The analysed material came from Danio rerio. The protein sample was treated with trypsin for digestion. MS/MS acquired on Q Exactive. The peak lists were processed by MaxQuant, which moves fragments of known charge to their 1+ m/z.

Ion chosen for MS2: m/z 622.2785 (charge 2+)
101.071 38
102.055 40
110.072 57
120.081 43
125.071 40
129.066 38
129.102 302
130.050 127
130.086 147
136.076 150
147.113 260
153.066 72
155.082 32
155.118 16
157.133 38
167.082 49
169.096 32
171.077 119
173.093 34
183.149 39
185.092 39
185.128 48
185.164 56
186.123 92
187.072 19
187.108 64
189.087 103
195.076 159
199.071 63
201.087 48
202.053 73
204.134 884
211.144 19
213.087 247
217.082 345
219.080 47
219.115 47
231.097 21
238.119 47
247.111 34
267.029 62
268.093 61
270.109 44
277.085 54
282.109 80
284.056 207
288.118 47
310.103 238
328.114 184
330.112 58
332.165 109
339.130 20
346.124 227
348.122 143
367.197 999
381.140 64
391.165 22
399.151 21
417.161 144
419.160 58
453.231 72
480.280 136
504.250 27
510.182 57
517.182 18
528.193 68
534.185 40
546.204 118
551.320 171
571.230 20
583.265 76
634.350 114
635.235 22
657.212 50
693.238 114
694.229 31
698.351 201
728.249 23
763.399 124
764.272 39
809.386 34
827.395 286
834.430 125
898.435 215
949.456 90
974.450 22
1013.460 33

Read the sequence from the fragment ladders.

Taking the precursor at m/z 622.2785 with its charge of 2+, we get a neutral mass of 1242.542 Da.

The y-ion series, read from the C-terminus, with a start of 19.018 (water plus a proton):
y1 147.113: +128.095 = K
y2 204.134: +57.021 = G
y3 367.197: +163.063 = Y
y4 480.280: +113.083 = L/I
y5 551.320: +71.040 = A
y6 698.351: +147.031 = M(+15.99)
y7 827.395: +129.044 = E
y8 898.435: +71.040 = A
y9 1013.460: +115.025 = D
Gap between the last y ion and the whole peptide (MH+): 230.09 = a gap that could be E + T, or M + V

Reading the b ions from the N-terminus, with a proton (1.007) as the start:
b1 130.050: +129.043 = perhaps E
b2 231.097: +101.047 = T
b3 346.124: +115.027 = D
b4 417.161: +71.037 = A
b5 546.204: +129.043 = E
b6 693.238: +147.034 = M(+15.99)
b7 764.272: +71.034 = A

Partial sequence: [gap 129.043]TDAEM(+15.99)ALYGK. Each L may be isoleucine.

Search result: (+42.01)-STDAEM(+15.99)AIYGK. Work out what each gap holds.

129.043: (+42.01)-S, 129.043 by calculation
Peptide mass: 1242.544 Da (calculated).

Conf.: 99%
Explained peaks: a1+ at 102.055; y1-H2O+ at 129.102; b1+ at 130.050; y1-NH3+ at 130.086; immonium Y at 136.076; y1+ at 147.113; internal AI-CO at 157.133; internal AE-CO at 173.093; internal AI at 185.128; y2-H2O+ at 186.123; internal DA at 187.072; y2-NH3+ at 187.108; internal TD-CO at 189.087; internal TD-H2O at 199.071; internal AE at 201.087; y2+ at 204.134; b2-H2O+ at 213.087; internal TD at 217.082; internal M(+15.99)A at 219.080; b2+ at 231.097; internal TDA-H2O at 270.109; internal EM(+15.99) at 277.085; internal TDA at 288.118; b3-H2O+ at 328.114; internal AEM(+15.99)-H2O at 330.112; internal M(+15.99)AI at 332.165; b3+ at 346.124; internal AEM(+15.99) at 348.122; y3+ at 367.197; b4-H2O+ at 399.151; b4+ at 417.161; internal AEM(+15.99)A at 419.160; y4+ at 480.280; b5-H2O+ at 528.193; b5+ at 546.204; y5+ at 551.320; b6+ at 693.238; y6+ at 698.351; y7-CH4SO+ at 763.399; b7+ at 764.272; y7-H2O+ at 809.386; y7+ at 827.395; y8-CH4SO+ at 834.430; y8+ at 898.435; y9-CH4SO+ at 949.456; y9+ at 1013.460